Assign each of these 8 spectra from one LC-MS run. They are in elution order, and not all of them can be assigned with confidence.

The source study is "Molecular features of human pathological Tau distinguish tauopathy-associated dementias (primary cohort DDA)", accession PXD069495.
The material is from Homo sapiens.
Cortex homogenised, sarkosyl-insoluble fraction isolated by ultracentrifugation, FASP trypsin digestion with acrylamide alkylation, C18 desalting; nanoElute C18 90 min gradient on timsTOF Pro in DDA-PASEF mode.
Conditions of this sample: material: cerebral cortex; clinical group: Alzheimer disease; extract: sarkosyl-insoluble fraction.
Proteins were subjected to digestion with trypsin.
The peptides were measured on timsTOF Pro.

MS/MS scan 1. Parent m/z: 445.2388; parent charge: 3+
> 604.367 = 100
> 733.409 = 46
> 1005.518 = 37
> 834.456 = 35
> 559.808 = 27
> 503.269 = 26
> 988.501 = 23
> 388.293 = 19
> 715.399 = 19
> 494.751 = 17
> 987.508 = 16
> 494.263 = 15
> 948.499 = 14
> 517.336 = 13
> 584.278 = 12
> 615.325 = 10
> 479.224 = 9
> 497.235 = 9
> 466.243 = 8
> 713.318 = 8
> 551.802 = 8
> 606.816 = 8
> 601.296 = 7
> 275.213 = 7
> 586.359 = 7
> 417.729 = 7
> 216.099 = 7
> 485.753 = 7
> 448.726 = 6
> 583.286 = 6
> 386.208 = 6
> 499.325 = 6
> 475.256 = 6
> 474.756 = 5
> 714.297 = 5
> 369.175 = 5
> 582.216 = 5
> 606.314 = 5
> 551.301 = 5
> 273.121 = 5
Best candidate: SQIGNTESELKK
Posterior probability: 99%
Elemental formula: C55H96N16O22
Precursor error: +4.5 ppm
Intensity explained: 90%
Bonds covered: 9 of 11
Species: Homo sapiens
Assigned peaks: 275.21 y(2); 388.29 y(3); 517.34 y(4); 604.37 y(5); 733.41 y(6); 834.46 y(7); 417.73 y(7)(2+); 948.50 y(8); 474.76 y(8)(2+); 1005.52 y(9); 503.27 y(9)(2+); 559.81 y(10)(2+); 216.10 b(2); 386.21 b(4); 601.30 b(6); 499.33 y(4)-H2O; 586.36 y(5)-H2O; 715.40 y(6)-H2O; 466.24 y(8)-NH3(2+); 987.51 y(9)-H2O; 988.50 y(9)-NH3; 494.26 y(9)-H2O(2+); 494.75 y(9)-NH3(2+); 551.30 y(10)-NH3(2+); 615.33 y(11)-NH3(2+); 369.18 b(4)-NH3; 583.29 b(6)-H2O; 584.28 b(6)-NH3; 713.32 b(7)-NH3; 273.12 int GNT; 475.26 y(8)(2+) M+1

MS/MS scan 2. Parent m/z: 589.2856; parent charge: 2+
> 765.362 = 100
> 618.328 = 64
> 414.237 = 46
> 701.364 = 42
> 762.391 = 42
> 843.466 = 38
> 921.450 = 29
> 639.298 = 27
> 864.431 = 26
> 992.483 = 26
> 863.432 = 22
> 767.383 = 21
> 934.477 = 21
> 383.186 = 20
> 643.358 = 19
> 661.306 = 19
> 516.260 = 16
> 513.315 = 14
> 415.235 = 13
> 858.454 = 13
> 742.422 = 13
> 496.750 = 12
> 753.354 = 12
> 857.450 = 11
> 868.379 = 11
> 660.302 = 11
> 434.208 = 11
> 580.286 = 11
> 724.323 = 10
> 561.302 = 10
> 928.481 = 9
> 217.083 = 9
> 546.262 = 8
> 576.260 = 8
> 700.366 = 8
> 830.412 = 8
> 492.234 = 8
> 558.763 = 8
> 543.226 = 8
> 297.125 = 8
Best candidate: [Gln->pyro-Glu]-QAVEKFEESK
Posterior probability: 90%
Elemental formula: C52H80N12O19
Precursor error: -8.2 ppm
Intensity explained: 8%
Bonds covered: 3 of 9
Species: Homo sapiens
Assigned peaks: 492.23 y(4); 639.30 y(5); 767.38 y(6); 580.29 p-H2O(2+)

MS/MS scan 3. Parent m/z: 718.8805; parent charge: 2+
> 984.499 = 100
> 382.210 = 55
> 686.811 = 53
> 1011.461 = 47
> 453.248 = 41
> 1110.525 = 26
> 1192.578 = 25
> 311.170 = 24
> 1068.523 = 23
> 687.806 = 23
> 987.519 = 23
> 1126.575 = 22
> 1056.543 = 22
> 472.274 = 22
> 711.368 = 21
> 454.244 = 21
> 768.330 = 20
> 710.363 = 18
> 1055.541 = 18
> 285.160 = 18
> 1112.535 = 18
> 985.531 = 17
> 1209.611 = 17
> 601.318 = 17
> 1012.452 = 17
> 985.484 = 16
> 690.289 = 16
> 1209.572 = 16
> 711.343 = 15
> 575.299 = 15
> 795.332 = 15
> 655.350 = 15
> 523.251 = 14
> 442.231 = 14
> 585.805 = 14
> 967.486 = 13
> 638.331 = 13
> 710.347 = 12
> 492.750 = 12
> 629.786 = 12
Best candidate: KVVVC[Propionamide]DNGTGFVK
Posterior probability: 90%
Elemental formula: C63H105N17O19S
Precursor error: -2.0 ppm
Intensity explained: 14%
Bonds covered: 3 of 12
Species: Homo sapiens
Assigned peaks: 1011.46 y(9); 1110.53 y(10); 1209.61 y(11); 1192.58 y(11)-NH3; 710.36 p-NH3(2+)

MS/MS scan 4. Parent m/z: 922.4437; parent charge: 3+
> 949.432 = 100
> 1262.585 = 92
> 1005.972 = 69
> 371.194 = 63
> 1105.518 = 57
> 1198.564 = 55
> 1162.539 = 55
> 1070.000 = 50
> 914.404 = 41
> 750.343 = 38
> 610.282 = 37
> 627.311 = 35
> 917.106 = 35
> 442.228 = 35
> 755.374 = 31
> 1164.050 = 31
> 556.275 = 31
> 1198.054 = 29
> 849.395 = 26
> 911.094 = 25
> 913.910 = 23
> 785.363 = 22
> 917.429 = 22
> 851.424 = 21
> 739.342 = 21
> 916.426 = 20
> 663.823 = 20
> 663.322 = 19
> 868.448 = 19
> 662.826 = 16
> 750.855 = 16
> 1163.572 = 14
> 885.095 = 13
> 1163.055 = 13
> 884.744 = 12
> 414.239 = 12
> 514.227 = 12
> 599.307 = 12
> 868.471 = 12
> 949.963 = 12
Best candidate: LQEANAQLAEQAC[Propionamide]PHDVEM[Oxidation]TPVQR
Posterior probability: 90%
Elemental formula: C114H185N35O41S2
Precursor error: +6.7 ppm
Intensity explained: 80%
Bonds covered: 12 of 23
Species: Homo sapiens
Assigned peaks: 662.83 y(11)(2+); 785.36 y(13)(2+); 849.40 y(14)(2+); 913.91 y(15)(2+); 949.43 y(16)(2+); 1005.97 y(17)(2+); 1070.00 y(18)(2+); 1105.52 y(19)(2+); 1162.54 y(20)(2+); 1198.05 y(21)(2+); 1262.59 y(22)(2+); 884.74 y(23)(3+); 371.19 b(3); 442.23 b(4); 556.28 b(5); 627.31 b(6); 755.37 b(7); 868.45 b(8); 917.43 y(16)-CH4SO(2+); 610.28 b(6)-NH3; 851.42 b(8)-NH3; 414.24 a(4); 916.43 p-H2O(3+); 663.32 y(11)(2+) M+1; 663.82 y(11)(2+) M+2; 914.40 y(15)(2+) M+1; 1198.56 y(21)(2+) M+1

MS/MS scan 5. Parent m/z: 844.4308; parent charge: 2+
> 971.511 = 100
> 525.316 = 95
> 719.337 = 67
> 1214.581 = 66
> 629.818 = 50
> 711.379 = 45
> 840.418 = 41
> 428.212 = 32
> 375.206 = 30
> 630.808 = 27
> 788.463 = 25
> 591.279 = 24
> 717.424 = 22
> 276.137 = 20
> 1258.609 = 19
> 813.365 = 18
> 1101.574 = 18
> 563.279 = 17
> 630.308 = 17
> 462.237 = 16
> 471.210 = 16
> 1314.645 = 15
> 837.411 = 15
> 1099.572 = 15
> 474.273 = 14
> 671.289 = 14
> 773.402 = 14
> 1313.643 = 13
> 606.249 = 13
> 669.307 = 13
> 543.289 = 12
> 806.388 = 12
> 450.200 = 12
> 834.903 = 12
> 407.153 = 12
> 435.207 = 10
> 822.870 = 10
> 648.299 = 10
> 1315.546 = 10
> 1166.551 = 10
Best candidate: FQVVSC[Propionamide]IEGEPGPVR
Posterior probability: 90%
Elemental formula: C74H118N20O23S
Precursor error: +4.2 ppm
Intensity explained: 35%
Bonds covered: 6 of 14
Species: Homo sapiens
Assigned peaks: 525.32 y(5); 711.38 y(7); 840.42 y(8); 1214.58 y(11); 1313.64 y(12); 276.14 b(2); 375.21 b(3); 474.27 b(4); 543.29 b(5)-H2O; 1314.65 y(12) M+1
Likely co-fragmented peptide: IGAADYQPTEQDILR [z=2] - 428.21 b(5); 591.28 b(6); 719.34 b(7); 1099.57 y(9)

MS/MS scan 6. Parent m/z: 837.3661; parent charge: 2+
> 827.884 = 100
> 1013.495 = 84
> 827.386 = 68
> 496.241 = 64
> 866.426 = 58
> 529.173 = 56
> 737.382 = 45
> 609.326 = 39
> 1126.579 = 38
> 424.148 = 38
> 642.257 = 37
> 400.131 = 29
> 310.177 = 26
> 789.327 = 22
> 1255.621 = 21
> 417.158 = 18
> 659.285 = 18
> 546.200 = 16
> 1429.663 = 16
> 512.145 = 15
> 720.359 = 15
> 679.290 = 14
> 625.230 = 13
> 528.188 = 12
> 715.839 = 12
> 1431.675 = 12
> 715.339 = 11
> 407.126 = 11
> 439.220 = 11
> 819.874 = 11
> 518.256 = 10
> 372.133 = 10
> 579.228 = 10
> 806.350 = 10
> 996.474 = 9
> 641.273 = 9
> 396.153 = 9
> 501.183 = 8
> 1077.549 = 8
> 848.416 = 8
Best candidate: GMGLSMGTM[Oxidation]IC[Propionamide]GWDK
Posterior probability: 30%
Other possibilities: GMGLSM[Oxidation]GTMIC[Propionamide]GWDK, probability 25%
Assigned peaks (first sequence): 679.29 y(5)
Likely co-fragmented peptide: QNC[Propionamide]ELFEQLGEYK [z=2] - 310.18 y(2); 417.16 b(3); 439.22 y(3); 496.24 y(4); 546.20 b(4); 609.33 y(5); 659.29 b(5); 737.38 y(6); 806.35 b(6); 866.43 y(7); 1013.50 y(8); 1126.58 y(9); 1255.62 y(10); 1429.66 y(11)

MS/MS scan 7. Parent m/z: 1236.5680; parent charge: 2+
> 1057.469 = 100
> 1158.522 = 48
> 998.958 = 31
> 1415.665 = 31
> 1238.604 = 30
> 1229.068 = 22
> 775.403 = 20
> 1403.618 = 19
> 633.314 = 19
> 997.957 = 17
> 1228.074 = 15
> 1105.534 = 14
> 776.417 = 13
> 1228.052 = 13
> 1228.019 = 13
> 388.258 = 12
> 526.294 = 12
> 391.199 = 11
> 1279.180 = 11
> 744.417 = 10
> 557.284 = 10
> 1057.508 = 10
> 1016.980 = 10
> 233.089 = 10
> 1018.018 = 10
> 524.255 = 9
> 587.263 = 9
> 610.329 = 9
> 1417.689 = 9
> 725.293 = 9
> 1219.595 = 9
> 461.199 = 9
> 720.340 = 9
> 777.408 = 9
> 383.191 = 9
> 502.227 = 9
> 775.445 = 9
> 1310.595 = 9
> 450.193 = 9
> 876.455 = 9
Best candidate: YNLSPSIFFC[Propionamide]ATPPDDGNLC[Propionamide]R
Posterior probability: 90%
Elemental formula: C109H162N28O34S2
Precursor error: -1.4 ppm
Intensity explained: 44%
Bonds covered: 7 of 20
Species: Homo sapiens
Assigned peaks: 633.31 y(5); 1057.47 y(9); 1158.52 y(10); 1403.62 y(12); 997.96 y(17)(2+); 391.20 b(3); 775.40 b(7); 1415.67 b(12); 461.20 b(4)-NH3; 1228.05 p-NH3(2+)

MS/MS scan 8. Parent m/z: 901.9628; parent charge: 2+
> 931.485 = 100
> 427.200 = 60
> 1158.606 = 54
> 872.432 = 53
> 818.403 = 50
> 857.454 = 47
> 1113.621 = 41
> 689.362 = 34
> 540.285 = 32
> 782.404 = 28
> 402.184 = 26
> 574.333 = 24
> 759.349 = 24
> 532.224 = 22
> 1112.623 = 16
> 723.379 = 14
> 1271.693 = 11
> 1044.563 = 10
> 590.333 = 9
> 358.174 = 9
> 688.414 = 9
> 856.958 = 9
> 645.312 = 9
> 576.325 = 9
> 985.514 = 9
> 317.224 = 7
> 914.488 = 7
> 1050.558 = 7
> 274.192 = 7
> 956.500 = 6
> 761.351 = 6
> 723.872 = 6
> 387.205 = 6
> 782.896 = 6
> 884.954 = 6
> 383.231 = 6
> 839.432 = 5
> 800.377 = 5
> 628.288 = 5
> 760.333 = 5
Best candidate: [Gln->pyro-Glu]-QFVC[Propionamide]INILEDTQAVR
Posterior probability: 99%
Elemental formula: C79H127N21O25S
Precursor error: +4.3 ppm
Intensity explained: 59%
Bonds covered: 9 of 14
Species: Homo sapiens
Assigned peaks: 274.19 y(2); 574.33 y(5); 689.36 y(6); 818.40 y(7); 931.49 y(8); 1044.56 y(9); 1158.61 y(10); 1271.69 y(11); 723.38 y(12)(2+); 358.17 b(3); 532.22 b(4); 645.31 b(5); 759.35 b(6); 872.43 b(7); 985.51 b(8); 800.38 y(7)-H2O; 628.29 b(5)-NH3; 387.21 int VC[Propionamide]I; 402.18 int C[Propionamide]IN